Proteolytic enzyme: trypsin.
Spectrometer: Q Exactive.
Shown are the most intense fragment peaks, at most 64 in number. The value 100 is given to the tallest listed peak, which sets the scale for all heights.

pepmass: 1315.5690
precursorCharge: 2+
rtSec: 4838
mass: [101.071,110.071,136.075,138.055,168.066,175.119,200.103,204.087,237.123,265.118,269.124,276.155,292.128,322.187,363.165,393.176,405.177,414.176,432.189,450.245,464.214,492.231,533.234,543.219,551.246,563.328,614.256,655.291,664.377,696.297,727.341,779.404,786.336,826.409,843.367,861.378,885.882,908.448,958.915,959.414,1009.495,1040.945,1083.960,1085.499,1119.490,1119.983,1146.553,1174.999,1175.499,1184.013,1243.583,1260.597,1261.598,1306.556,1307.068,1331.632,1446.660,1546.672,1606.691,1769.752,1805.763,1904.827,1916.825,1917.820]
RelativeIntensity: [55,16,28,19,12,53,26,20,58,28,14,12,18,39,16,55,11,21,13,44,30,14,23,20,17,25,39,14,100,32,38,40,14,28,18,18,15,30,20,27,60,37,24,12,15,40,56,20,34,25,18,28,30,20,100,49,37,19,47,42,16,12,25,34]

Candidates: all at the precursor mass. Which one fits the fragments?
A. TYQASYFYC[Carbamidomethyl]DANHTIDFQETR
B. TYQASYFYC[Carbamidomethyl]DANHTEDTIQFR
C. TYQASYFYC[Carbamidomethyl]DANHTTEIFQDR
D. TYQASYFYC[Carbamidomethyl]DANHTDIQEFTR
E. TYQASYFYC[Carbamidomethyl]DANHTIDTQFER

B
How many b and y ions match? 18 for A, 23 for B, 18 for C, 18 for D and 18 for E.

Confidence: 0.99
What each peak is: 664.377 (y5), 1009.495 (y8), 237.123 (a2), 1146.553 (y9), 101.071 (imm Q), 393.176 (b3), 175.119 (y1), 1331.632 (y11), 1606.691 (y13), 450.245 (y3), 1769.752 (y14), 779.404 (y6), 322.187 (y2), 1446.660 (y12), 1917.820 (y15 iso1), 1175.499 (y19-NH3 2+ iso1), 696.297 (b6-H2O), 464.214 (b4), 1261.598 (y10 iso1), 908.448 (y7), 265.118 (b2), 1260.597 (y10), 136.075 (imm Y), 959.414 (y15 2+ iso1), 200.103 (internal QA), 1916.825 (y15), 563.328 (y4), 1083.960 (y17 2+), 533.234 (b5-H2O), 1306.556 (prec-H2O 2+), 958.915 (y15 2+), 1174.999 (y19-NH3 2+), 843.367 (b7-H2O), 292.128 (internal YQ), 861.378 (b7), 551.246 (b5), 363.165 (internal YQA), 110.071 (imm H), 1119.490 (y18 2+)
Probable co-eluting peptide: EFHEAIVC[Carbamidomethyl]VGMDKSEIMYTDEK, charge 2, m/z 1316.09; its peaks: 276.155 (y2), 414.176 (b3), 492.231 (y4), 543.219 (b4), 614.256 (b5), 655.291 (y5), 727.341 (b6), 786.336 (y6), 826.409 (b7), 1243.583 (y10), 1546.672 (y13), 1805.763 (y15)